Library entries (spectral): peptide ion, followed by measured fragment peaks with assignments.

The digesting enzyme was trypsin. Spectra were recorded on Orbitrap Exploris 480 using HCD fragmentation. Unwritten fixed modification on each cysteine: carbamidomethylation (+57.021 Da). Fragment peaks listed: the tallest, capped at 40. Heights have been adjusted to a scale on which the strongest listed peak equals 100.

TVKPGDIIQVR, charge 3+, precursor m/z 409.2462
[120.081,49]
[129.102,69]
[130.086,14]
[147.112,44]
[173.128,35] (a2+)
[175.118,36] (y1+)
[186.123,12]
[199.107,49]
[201.123,11] (b2+)
[227.102,26]
[228.133,10]
[232.141,10]
[237.123,14]
[242.150,10] (b5++)
[262.139,13]
[274.187,14] (y2+)
[304.161,19]
[398.205,11] (int. KPGD)
[400.180,9]
[401.268,14]
[402.245,74] (y3+)
[407.229,16]
[436.230,10]
[449.257,10] (y8++)
[511.286,18]
[513.314,23]
[515.329,48] (y4+)
[550.273,25]
[555.364,14]
[577.332,19]
[591.268,98]
[598.318,27] (b6+)
[604.345,11]
[688.366,12]
[690.455,13]
[702.300,12]
[705.391,20]
[711.402,19] (b7+)
[720.310,100]
[897.514,19] (y8+)
How sure: 0.99

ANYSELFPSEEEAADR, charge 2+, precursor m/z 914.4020
[101.723,3]
[111.494,4]
[129.102,3]
[136.075,8] (imm. Y)
[147.113,3]
[175.119,10] (y1+)
[186.088,15] (b2+)
[200.103,7]
[226.154,3]
[299.171,3]
[330.165,4] (int. SEL)
[349.150,7] (b3+)
[355.197,3]
[362.134,3]
[432.216,4] (y4+)
[547.213,5] (b5-H2O+)
[548.199,3] (b5-NH3+)
[565.222,4] (b5+)
[633.293,3]
[643.268,3]
[661.283,6] (b6-NH3+)
[678.310,6] (b6+)
[721.444,3]
[734.414,3]
[766.410,5]
[808.353,5] (b7-NH3+)
[821.943,6]
[825.377,4] (b7+)
[883.491,32]
[883.979,5]
[905.965,3]
[906.367,5]
[974.508,3]
[1003.431,100] (y9+)
[1140.597,7]
[1150.500,39] (y10+)
[1263.584,15] (y11+)
[1288.687,9]
[1392.631,6] (y12+)
[1479.656,7] (y13+)
How sure: 0.99